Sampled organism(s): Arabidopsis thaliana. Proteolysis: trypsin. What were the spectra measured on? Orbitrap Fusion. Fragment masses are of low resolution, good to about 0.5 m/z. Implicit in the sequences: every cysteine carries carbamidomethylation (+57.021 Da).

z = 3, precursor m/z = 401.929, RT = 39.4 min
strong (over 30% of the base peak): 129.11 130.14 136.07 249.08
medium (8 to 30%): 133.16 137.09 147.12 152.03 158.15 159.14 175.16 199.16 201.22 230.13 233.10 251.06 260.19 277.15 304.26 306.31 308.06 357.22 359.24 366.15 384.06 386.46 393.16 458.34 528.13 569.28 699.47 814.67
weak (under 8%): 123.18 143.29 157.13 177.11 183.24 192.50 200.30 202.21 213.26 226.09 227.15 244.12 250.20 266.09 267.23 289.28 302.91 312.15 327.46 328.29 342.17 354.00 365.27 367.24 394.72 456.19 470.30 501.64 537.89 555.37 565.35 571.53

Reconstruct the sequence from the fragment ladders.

A neutral mass of 1202.765 Da follows from the precursor at m/z 401.929 with charge 3+.

y series, read from the C-terminus, beginning at water plus a proton (19.018):
y1 147.12: +128.10 = K/Q
y2 260.19: +113.07 = L/I
y3 359.24: +99.05 = V
y4 458.34: +99.10 = V
y5 571.53: +113.19 = L/I
y6 699.47: +127.94 = K/Q
y7 814.67: +115.20 = D
Intact peptide (MH+) less the final y ion: 389.10 = residues left unassigned

Combined: {389.10}D(K/Q)LVVL(K/Q). These steps give only the mass of each gap. Leu and Ile weigh the same, so both are written L.

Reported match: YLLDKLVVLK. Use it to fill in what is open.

389.10: YLL, 389.231 by calculation
Peptide mass: 1202.764 Da (calculated).

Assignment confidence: near certain
Annotation: 129.11 -> y1-H2O, 136.07 -> Y immonium, 147.12 -> y1, 249.08 -> a2, 260.19 -> y2, 277.15 -> b2, 359.24 -> y3, 458.34 -> y4, 571.53 -> y5, 699.47 -> y6, 814.67 -> y7